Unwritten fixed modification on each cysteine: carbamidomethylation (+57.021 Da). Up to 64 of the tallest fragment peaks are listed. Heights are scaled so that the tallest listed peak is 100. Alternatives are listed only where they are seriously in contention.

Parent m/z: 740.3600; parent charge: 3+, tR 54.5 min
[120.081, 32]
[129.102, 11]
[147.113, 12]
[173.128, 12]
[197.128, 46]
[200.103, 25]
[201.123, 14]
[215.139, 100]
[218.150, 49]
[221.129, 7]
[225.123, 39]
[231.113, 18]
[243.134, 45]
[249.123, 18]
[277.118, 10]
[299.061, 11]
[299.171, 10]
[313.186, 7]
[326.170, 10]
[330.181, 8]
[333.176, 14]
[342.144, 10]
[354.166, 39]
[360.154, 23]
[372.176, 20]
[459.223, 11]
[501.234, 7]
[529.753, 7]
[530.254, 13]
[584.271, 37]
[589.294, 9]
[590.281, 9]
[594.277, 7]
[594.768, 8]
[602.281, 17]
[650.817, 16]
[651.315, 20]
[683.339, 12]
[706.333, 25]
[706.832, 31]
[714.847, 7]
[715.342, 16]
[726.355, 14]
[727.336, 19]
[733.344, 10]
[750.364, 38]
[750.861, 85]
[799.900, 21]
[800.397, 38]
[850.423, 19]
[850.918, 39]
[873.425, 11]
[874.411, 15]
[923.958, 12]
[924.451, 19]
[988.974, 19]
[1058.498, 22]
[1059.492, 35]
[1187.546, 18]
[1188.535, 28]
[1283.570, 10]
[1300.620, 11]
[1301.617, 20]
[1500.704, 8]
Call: ELEFTVAQLEGQFHQEN[+0.9840]AK
P(correct): 98%
Next best: none
Calculated monoisotopic mass: 2218.0542 Da
Matched intensity: 70%
Cleavages seen: 15 of 18
Precursor neutral mass: 2218.058 Da
Order taken from the database: E1-L2, G11-Q12, Q15-E16
Fragment annotation: y(1) = 147.113; y(2) = 218.150; y(3) = 333.176; y(5) = 590.281; y(6) = 727.336; y(7) = 874.411; y(9) = 1059.492; y(9)++ = 530.254; y(10) = 1188.535; y(10)++ = 594.768; y(11) = 1301.617; y(11)++ = 651.315; y(12)++ = 715.342; y(13) = 1500.704; y(13)++ = 750.861; y(14)++ = 800.397; y(15)++ = 850.918; y(16)++ = 924.451; y(17)++ = 988.974; b(2) = 243.134; b(3) = 372.176; y(1)-H2O = 129.102; y(2)-NH3 = 201.123; y(12)-H2O++ = 706.333; y(12)-NH3++ = 706.832; b(2)-H2O = 225.123; b(3)-H2O = 354.166; b(4)-H2O = 501.234; b(5)-H2O = 602.281; a(2) = 215.139; int AQ = 200.103; int FT-CO = 221.129; int FT-H2O = 231.113; int FT = 249.123; int EF = 277.118; int VAQ = 299.171; int AQL = 313.186; F immonium = 120.081

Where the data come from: Sample origin: Homo sapiens. Protein cleavage by trypsin. Dissociation method: HCD.